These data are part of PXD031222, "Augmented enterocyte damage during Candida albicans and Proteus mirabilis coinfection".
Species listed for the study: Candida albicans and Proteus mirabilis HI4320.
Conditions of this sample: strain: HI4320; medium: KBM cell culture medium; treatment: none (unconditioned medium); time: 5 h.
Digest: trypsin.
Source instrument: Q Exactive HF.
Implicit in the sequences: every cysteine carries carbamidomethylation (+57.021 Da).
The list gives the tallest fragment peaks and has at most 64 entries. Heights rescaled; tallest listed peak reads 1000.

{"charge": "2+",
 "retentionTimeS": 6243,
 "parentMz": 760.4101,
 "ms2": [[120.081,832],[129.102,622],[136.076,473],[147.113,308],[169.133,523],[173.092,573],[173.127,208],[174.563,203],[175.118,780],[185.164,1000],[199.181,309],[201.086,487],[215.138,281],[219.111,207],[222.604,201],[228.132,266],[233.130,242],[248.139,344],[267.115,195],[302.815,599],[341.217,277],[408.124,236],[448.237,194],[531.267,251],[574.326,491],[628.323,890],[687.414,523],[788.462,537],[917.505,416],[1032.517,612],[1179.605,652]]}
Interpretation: LVQFDETITQVAR [0.99]
Modified residues: none; Chemical formula: C67H110N18O22; Monoisotopic mass: 1518.8042 Da; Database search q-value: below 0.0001; Protein match: Arginine--tRNA ligase (argS, B4ETN5); Residues: 499-511; Protein's organism: Proteus mirabilis; Neutral mass: 1518.806 Da; Order not shown by the fragments: L1-Q3, T9-A12
Assigned peaks: 120.081 Imm-F, 175.118 y1, 185.164 a2, 215.138 int TI, 228.132 int VQ, 341.217 b3, 574.326 y5, 687.414 y6, 788.462 y7, 917.505 y8, 1032.517 y9, 1179.605 y10